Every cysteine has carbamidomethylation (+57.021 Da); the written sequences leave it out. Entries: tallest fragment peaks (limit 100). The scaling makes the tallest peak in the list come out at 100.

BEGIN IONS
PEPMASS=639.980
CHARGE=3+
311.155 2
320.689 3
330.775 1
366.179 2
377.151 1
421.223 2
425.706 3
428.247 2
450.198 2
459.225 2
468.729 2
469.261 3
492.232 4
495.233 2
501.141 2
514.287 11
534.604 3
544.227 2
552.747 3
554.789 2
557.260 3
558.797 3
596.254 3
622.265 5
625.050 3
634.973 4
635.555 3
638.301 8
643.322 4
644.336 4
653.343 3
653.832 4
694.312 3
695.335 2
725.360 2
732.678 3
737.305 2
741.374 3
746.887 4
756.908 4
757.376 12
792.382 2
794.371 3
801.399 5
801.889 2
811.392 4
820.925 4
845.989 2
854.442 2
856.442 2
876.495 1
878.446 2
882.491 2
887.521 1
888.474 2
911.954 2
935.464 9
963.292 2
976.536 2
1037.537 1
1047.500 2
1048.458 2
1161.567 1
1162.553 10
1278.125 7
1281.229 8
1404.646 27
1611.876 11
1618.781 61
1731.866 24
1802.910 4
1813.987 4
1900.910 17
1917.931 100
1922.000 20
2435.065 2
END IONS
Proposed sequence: DAIK[+86.0368]ENPEFDLHFEK
How sure: 0.75
Peak assignments: 366.18 [int. DLH], 459.23 [y7-H2O++], 492.23 [b8++], 514.29 [b4], 557.26 [b9-NH3++], 638.30 [y10++], 643.32 [b5], 694.31 [y11-NH3++], 757.38 [b6], 854.44 [b7], 935.46 [y7], 1161.57 [y9], 1404.65 [y11], 1618.78 [y12], 1731.87 [y13], 1802.91 [y14], 1917.93 [parent]

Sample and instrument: The sample was obtained from Mus musculus. Cleaved with trypsin. Spectra were acquired on timsTOF Pro. Fragments with a clear isotope pattern were recalculated as singly charged ions.